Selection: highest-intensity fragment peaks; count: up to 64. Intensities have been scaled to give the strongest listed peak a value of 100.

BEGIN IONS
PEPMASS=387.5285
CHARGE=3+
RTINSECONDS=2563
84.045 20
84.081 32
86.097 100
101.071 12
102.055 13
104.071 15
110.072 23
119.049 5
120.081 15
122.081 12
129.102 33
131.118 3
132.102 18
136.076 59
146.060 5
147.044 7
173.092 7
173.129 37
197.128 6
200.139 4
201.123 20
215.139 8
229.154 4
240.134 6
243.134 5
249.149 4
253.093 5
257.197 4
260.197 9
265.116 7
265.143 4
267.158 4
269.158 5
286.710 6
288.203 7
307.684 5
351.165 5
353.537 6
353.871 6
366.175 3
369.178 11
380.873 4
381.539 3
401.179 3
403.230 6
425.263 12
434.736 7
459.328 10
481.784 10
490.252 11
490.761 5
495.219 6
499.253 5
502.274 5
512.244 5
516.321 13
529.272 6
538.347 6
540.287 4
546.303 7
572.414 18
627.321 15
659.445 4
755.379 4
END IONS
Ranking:
* YELQSHDRL | high, 99%
Modifications: none | Elemental formula: C50H77N15O17 | Share of listed intensity explained: 43% | Bond coverage: 8 of 8 | Organism: Homo sapiens | Precursor neutral mass: 1159.564 Da | Residues the ladder does not order: none
Annotation: 84.045: imm(E-H2O); 86.097: imm(L/I); 101.071: imm(Q); 102.055: imm(E); 110.072: imm(H); 132.102: y1; 136.076: imm(Y); 265.116: a2; 288.203: y2; 403.230: y3; 434.736: y7++; 490.252: y8-H2O++; 499.253: y8++; 540.287: y4; 627.321: y5; 755.379: y6

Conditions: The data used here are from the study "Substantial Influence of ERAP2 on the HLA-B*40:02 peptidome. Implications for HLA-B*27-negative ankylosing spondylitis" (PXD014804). The sample analysed here came from Homo sapiens. Recorded for this sample: strain: HMy2.C1R transfected with HLA-B*40:02; material: B lymphoblastoid cells; extract: HLA class I-bound peptides (W6/32 immunoaffinity, acid elution). Undigested sample; no protease applied. The peptide ions were fragmented by HCD; the mass spectrometer was Q Exactive.